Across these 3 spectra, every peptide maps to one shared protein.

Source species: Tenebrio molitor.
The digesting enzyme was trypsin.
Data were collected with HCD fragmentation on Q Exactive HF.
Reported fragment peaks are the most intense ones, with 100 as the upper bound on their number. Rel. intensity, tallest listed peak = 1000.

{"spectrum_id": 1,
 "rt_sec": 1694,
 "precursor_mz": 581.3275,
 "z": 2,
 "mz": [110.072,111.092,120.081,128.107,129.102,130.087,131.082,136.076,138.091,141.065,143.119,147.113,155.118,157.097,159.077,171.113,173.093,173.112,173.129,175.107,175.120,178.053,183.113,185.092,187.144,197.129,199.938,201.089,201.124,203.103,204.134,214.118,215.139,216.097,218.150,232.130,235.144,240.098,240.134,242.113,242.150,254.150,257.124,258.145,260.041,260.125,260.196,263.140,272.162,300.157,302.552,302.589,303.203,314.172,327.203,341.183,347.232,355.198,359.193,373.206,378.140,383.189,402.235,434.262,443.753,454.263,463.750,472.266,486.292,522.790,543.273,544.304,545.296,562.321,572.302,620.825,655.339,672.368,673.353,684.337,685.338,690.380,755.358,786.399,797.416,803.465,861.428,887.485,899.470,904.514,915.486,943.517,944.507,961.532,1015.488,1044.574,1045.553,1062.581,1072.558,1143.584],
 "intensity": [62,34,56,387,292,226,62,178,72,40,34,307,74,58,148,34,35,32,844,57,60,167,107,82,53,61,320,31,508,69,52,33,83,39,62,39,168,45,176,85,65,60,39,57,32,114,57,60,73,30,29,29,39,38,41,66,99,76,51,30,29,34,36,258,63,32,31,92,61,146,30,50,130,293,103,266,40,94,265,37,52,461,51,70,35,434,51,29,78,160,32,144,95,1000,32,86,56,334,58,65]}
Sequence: VTGTLQQSSLK 0.99
Peak identities: y9 = 961.532, a2 = 173.129, b2 = 201.124, y6 = 690.380, y7 = 803.465, y10 = 1062.581, y1 = 147.113, y5 = 562.321, y1-H2O = 129.102, y6-NH3 = 673.353, y4 = 434.262, y1-NH3 = 130.087, b3-H2O = 240.134, y8 = 904.514, internal TG = 159.077, y10-H2O²⁺ = 522.790, y9-H2O = 943.517, y5-NH3 = 545.296, internal TGT = 260.125, b2-H2O = 183.113, y3 = 347.232, y9-NH3 = 944.507, y6-H2O = 672.368, y9-H2O²⁺ = 472.266, y10-H2O = 1044.574, internal TGT-H2O = 242.113, internal TL = 215.139, internal GTL = 272.162, b4-H2O = 341.183, internal LQ = 242.150, y8-H2O²⁺ = 443.753, internal TG-CO = 131.082, internal TL-H2O = 197.129, internal GTL-H2O = 254.150, b3 = 258.145, y2 = 260.196, y10-NH3 = 1045.553, internal TL-CO = 187.144, b4 = 359.193, internal TG-H2O = 141.065, internal QQ = 257.124, internal QS = 216.097, y7²⁺ = 402.235, b8-H2O = 797.416, b5-H2O = 454.263, internal TGTL = 373.206, y8-NH3 = 887.485

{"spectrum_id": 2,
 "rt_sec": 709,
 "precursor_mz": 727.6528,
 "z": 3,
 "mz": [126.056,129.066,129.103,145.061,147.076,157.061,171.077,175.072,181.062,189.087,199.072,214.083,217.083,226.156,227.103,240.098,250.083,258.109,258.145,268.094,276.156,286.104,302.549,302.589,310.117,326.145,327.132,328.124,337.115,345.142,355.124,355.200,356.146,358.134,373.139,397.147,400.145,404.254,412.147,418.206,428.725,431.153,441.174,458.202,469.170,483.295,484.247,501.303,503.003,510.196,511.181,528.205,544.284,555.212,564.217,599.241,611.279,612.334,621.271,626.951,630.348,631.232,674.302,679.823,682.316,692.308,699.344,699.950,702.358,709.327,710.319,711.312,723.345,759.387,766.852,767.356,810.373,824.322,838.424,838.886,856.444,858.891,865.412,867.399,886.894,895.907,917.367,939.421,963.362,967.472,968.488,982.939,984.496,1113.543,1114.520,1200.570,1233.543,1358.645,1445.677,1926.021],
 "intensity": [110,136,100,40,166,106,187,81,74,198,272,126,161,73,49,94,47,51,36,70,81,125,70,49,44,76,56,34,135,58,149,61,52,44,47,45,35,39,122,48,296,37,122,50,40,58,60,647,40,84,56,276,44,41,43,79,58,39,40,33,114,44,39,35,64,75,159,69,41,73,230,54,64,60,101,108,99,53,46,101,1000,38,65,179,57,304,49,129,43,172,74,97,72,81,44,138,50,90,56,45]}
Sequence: ESSSGGGSSSGTSEQPEEPKEK 0.99
Peak identities: y7 = 856.444, y4 = 501.303, y18²⁺ = 895.907, y7²⁺ = 428.725, b2-H2O = 199.072, a2 = 189.087, y17²⁺ = 867.399, y8-NH3 = 967.472, internal SS-CO = 147.076, b2 = 217.083, y10 = 1200.570, y19²⁺ = 939.421, b3-H2O = 286.104, y5 = 630.348, y14²⁺ iso1 = 767.356, internal SS-H2O = 157.061, y16²⁺ = 838.886, y14²⁺ = 766.852, y1-H2O = 129.103, y15²⁺ = 810.373, y20²⁺ = 982.939, internal EQ-H2O = 240.098, y12 = 1358.645, y9 = 1113.543, y2 = 276.156, internal SS = 175.072, internal PK = 226.156, y8 = 984.496, y13²⁺ = 723.345, internal EPK = 355.200, y8-NH3²⁺ = 484.247, y6 = 759.387, internal SEQ = 345.142, y4-H2O = 483.295, y18-H2O²⁺ = 886.894, internal SEQ-H2O = 327.132, y13 = 1445.677, internal PEE = 356.146, internal EQ = 258.109, internal PE = 227.103, b4-H2O = 373.139, y7-H2O = 838.424, b8-H2O = 631.232, b12-H2O = 963.362, internal SG = 145.061, y5-H2O = 612.334, y3 = 404.254, y17-NH3²⁺ = 858.891, y2-H2O = 258.145, y12²⁺ = 679.823

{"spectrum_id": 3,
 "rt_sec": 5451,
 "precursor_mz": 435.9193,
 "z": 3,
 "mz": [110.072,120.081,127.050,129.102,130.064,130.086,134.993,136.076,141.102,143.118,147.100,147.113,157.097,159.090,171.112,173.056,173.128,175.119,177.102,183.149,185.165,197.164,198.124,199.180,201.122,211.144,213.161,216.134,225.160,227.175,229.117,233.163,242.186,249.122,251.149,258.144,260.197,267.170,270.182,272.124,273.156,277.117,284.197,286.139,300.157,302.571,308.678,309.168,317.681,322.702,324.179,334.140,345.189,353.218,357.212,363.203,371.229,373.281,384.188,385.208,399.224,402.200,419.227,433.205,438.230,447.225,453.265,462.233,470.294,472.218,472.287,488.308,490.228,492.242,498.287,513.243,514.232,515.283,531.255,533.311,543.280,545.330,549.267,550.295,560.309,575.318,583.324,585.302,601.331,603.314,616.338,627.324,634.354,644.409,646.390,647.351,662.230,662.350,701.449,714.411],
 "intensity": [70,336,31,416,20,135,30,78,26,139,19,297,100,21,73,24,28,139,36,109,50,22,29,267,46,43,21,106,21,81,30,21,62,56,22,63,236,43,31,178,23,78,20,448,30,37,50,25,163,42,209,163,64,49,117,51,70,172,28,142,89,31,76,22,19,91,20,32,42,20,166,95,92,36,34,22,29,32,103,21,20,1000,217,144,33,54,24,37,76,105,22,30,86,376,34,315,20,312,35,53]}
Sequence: SKFEGLVGDLIK 0.99
Peak identities: y5 = 545.330, internal GDL = 286.139, y1-H2O = 129.102, immonium F = 120.081, b6 = 662.350, y1 = 147.113, y2 = 260.197, b5 = 549.267, internal VGD = 272.124, y3 = 373.281, internal FEG = 334.140, internal LVGD = 385.208, y1-NH3 = 130.086, b2 = 216.134, b5-H2O = 531.255, y4 = 488.308, internal FEGL = 447.225, internal EGLV = 399.224, a6 = 634.354, b3-H2O = 345.189, y2-H2O = 242.186, b3 = 363.203, y4-H2O = 470.294, y6²⁺ = 322.702, b4 = 492.242, internal KFEG = 462.233, internal GLV = 270.182, internal EGL = 300.157, b2-H2O = 198.124

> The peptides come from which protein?
Heat shock 70 kDa protein cognate 5 (GEV33_010025, A0A8J6LB55).

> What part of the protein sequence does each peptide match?
SKFEGLVGDLIK (355-366), VTGTLQQSSLK (642-652), ESSSGGGSSSGTSEQPEEPKEK (666-687).

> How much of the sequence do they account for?
Out of 692 residues, 45; that is 7%.